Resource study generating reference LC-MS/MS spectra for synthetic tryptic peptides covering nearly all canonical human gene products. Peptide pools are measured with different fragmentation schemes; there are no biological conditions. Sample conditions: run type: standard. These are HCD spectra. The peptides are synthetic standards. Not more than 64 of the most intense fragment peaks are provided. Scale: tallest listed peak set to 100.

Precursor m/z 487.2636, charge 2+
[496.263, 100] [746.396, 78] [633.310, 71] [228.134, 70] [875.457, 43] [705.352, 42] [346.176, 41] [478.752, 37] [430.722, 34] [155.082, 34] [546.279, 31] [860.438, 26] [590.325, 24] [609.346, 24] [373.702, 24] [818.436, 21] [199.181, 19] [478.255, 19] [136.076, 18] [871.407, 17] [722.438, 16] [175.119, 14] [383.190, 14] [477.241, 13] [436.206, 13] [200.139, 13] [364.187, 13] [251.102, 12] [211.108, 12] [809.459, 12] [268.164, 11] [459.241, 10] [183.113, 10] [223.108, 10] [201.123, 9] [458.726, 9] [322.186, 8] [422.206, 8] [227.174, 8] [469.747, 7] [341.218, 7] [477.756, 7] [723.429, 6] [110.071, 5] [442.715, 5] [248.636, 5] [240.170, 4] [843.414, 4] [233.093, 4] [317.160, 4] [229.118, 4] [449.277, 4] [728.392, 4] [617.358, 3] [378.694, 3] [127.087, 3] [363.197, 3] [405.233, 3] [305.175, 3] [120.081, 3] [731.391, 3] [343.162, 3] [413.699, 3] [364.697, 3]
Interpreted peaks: 110.071 -> imm. H, 120.081 -> imm. F, 175.119 -> y1, 183.113 -> int LS-H2O, 200.139 -> a2, 201.123 -> int LS, 211.108 -> b2-NH3, 228.134 -> b2, 317.160 -> y5^2+, 322.186 -> y2, 341.218 -> b3, 364.697 -> y6-H2O^2+, 373.702 -> y6^2+, 422.206 -> y7-NH3^2+, 430.722 -> y7^2+, 459.241 -> y3, 478.255 -> p-H2O^2+, 478.752 -> p-NH3^2+, 546.279 -> y4, 633.310 -> y5, 746.396 -> y6, 843.414 -> y7-NH3, 860.438 -> y7
Best candidate: LNLSSHFR, probability 99%
Mods: none
Elemental formula: C43H68N14O12
Explained intensity: 46%
Bonds covered: 7 of 7
Observed mass: 972.513 Da
Stretches of unproven order: none